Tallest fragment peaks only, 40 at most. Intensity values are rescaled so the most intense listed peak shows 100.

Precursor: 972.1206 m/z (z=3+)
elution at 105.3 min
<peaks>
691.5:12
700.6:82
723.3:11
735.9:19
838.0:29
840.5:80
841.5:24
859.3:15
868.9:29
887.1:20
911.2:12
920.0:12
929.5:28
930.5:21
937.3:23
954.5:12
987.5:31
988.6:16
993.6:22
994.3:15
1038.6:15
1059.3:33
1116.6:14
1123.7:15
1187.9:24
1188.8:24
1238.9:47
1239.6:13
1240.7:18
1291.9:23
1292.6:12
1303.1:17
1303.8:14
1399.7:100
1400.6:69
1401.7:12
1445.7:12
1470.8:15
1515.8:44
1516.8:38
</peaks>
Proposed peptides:
1. YFKTEEMPTLGFAPDAEFPC[+57.0215]IHGEK: secure
PTMs: carbamidomethylation on C20
Formula: C133H192N30O40S2
Theoretical neutral mass: 2913.3354 Da
Share of listed intensity explained: 76%
Bonds covered: 12 of 24
Source protein: Putative dipeptidase SAV1751 (SAV1751, Q7A2R1)
Protein positions: 159-183
Organism: Staphylococcus aureus
Observed mass: 2913.340 Da
Annotation:
1399.7	y12
700.6	y12^2+
840.5	y7
1400.6	y12 iso1
1238.9	y22^2+
1515.8	b13
1516.8	b13 iso1
1059.3	y19^2+
987.5	y8
868.9	y23^3+
838.0	y15^2+
929.5	b7
841.5	y7 iso1
1291.9	b22^2+
993.6	y18^2+
735.9	y13^2+
1240.7	b10
1303.1	y23^2+
988.6	y8 iso1
1123.7	y20^2+
1470.8	y13
1116.6	y9
691.5	y12-H2O^2+
723.3	b12^2+

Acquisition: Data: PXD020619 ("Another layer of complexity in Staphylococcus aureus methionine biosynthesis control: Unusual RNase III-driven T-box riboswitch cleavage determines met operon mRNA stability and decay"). Organism: Staphylococcus aureus subsp. aureus str. Newman. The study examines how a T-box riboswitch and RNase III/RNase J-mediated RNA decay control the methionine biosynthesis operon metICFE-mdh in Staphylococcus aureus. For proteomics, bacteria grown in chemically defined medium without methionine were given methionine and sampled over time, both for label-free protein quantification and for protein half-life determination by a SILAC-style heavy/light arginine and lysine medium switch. Conditions of this sample: strain: Newman; material: cells; medium: chemically defined medium without methionine; treatment: methionine addition after methionine deprivation; dose: 10 mM methionine; time: 240 min after methionine addition; method: Orbitrap Elite, label-free. Digestion was done with trypsin. Fragmentation method: CID. Fragment m/z values are accurate only to about 0.5.